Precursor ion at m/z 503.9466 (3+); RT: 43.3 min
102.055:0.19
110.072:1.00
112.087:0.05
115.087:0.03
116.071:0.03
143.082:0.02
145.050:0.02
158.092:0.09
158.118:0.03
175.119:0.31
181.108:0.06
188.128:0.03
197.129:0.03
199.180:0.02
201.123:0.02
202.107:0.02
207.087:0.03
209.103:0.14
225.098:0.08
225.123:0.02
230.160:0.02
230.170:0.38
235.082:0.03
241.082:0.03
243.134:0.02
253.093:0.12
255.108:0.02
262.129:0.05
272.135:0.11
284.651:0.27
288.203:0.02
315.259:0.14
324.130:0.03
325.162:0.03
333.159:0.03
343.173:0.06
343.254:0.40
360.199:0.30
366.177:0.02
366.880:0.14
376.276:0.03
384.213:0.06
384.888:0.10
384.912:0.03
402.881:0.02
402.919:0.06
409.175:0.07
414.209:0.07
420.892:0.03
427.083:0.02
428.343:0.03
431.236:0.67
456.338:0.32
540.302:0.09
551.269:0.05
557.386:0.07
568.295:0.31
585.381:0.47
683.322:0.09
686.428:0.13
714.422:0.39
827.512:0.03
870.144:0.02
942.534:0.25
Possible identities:
1. [TMT6plex]-LLEELDHAANR - very strong, 99%
Formula: C62[13C]4H109N18[15N]O21; Mass error: +2.0 ppm; Measured neutral mass: 1508.818 Da; Stretches of unproven order: A9-N10
Matched peaks: 102.055 immonium E, 110.072 immonium H, 112.087 immonium R-NH3, 115.087 int AA-CO, 143.082 int AA, 158.092 y(1)-NH3, 175.119 y(1), 181.108 int HA-CO, 209.103 int HA, 225.098 int DH-CO, 225.123 int LE-H2O, 230.170 whole tag, 243.134 int LE, 253.093 int DH, 272.135 y(2)-NH3, 284.651 y(5)++, 315.259 a(1), 324.130 int DHA, 333.159 y(6)-H2O++, 343.173 y(3)-NH3, 343.254 b(1), 360.199 y(3), 366.177 int LDH, 414.209 y(4)-NH3, 428.343 a(2), 431.236 y(4), 456.338 b(2), 540.302 b(7)++, 551.269 y(5)-NH3, 557.386 a(3), 568.295 y(5), 585.381 b(3), 683.322 y(6), 686.428 a(4), 714.422 b(4), 827.512 b(5), 942.534 b(6)

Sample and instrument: The sample analysed here came from Mus musculus. Experimental condition: strain: C57BL/6 background; material: tibialis anterior muscle; health: mixed: healthy and Duchenne muscular dystrophy models; multiplexed genotypes: wild type, mdx, mdx52 (3 mice each); fraction: IEF fraction 56. The digest was prepared with trypsin. Fragmentation was carried out by HCD, with Q Exactive as the instrument.